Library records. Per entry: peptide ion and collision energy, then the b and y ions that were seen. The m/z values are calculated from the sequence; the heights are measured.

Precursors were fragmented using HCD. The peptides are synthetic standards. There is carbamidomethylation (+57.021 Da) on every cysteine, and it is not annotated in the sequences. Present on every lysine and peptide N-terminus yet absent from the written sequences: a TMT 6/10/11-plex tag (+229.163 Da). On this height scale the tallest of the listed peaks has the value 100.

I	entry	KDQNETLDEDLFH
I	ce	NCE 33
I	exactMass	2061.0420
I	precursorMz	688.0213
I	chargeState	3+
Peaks
156.077[96] = y1+,
303.145[16] = y2+,
351.731[15] = b2++,
415.760[2] = b3++,
416.229[3] = y3+,
472.782[4] = b4++,
537.303[11] = b5++,
587.428[1] = b1+,
587.827[14] = b6++,
644.369[9] = b7++,
660.299[2] = y5+,
701.883[31] = b8++,
766.404[9] = b9++,
823.917[100] = b10++,
880.459[17] = b11++,
953.994[5] = b12++

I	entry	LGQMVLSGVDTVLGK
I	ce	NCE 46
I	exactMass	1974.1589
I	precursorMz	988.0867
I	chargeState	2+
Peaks
343.254[31] = b1+,
376.276[19] = y1+,
400.276[34] = b2+,
433.297[35] = y2+,
528.334[100] = b3+,
546.381[24] = y3+,
645.450[6] = y4+,
659.375[74] = b4+,
746.497[8] = y5+,
758.443[39] = b5+,
861.524[4] = y6+,
871.527[15] = b6+,
958.559[7] = b7+,
960.593[1] = y7+,
1015.581[7] = b8+,
1017.614[2] = y8+,
1104.646[2] = y9+,
1114.649[1] = b9+,
1229.676[7] = b10+,
1330.724[1] = b11+

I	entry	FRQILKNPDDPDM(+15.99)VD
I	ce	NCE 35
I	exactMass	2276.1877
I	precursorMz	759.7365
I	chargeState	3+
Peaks
233.113[8] = y2+,
267.173[3] = b2++,
377.239[3] = b1+,
380.149[3] = y3+,
444.287[5] = b5++,
533.340[3] = b2+,
592.228[8] = y5+,
622.916[11] = b6++,
679.937[22] = b7++,
785.977[41] = b9++,
843.491[100] = b10++,
887.566[3] = b5+,
892.017[3] = b11++,
949.530[32] = b12++,
1023.048[5] = b13++

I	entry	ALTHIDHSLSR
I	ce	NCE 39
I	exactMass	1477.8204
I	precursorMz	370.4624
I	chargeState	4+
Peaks
175.119[31] = y1+,
262.151[48] = y2+,
300.167[9] = y5++,
301.207[100] = b1+,
326.703[13] = b4++,
357.680[4] = y6++,
375.235[27] = y3+,
383.245[1] = b5++,
414.291[53] = b2+,
440.758[12] = b6++,
462.267[37] = y4+,
482.752[2] = y8++,
509.288[1] = b7++,
515.339[37] = b3+,
599.326[12] = y5+,
652.398[8] = b4+,
714.353[6] = y6+,
827.437[3] = y7+,
880.509[3] = b6+